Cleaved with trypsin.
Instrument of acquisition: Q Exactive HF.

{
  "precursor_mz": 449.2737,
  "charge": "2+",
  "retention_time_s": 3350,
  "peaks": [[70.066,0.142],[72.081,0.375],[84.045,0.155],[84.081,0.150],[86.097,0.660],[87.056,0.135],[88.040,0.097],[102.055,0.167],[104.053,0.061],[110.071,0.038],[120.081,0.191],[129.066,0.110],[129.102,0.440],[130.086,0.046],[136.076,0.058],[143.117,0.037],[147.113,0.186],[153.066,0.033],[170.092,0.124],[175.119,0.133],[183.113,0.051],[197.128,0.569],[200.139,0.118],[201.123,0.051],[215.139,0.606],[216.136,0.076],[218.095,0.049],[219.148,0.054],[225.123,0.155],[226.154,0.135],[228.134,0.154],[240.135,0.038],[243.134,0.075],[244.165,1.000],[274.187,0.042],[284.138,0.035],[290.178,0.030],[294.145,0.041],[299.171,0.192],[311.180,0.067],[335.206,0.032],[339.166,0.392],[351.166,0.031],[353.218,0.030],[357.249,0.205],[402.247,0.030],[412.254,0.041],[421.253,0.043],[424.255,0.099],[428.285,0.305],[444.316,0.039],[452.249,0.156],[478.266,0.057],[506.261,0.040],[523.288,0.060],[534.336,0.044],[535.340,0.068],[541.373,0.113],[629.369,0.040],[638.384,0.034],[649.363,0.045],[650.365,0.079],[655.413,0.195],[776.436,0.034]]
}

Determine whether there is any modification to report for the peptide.
No modifications to list.

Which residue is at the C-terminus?
The residue is lysine (K).

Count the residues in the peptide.
8 amino acid residues.

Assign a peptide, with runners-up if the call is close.
EINLALPK
Est. probability: 0.99

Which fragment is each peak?
70.066: Imm-P | 84.045: Imm-E-H2O | 84.081: Imm-K-NH3 | 86.097: Imm-L/I | 87.056: Imm-N | 102.055: a1 | 129.102: y1-H2O | 130.086: y1-NH3 | 147.113: y1 | 200.139: IN-CO internal | 215.139: a2 | 225.123: b2-H2O | 226.154: y2-H2O | 228.134: IN internal | 243.134: b2 | 244.165: y2 | 299.171: NLA internal | 339.166: b3-H2O | 357.249: y3 | 412.254: INLA internal | 428.285: y4 | 452.249: b4-H2O | 523.288: b5-H2O | 541.373: y5 | 638.384: y6-NH3 | 655.413: y6

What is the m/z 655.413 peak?
The ion y6 accounts for m/z 655.413: the last 6 residues (NLALPK), charge 1+.

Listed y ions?
y1, y2, y3, y4, y5 and y6.

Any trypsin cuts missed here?
None were missed.

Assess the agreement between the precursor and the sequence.
The m/z should be 449.2738 in theory, so the error is -0.3 ppm.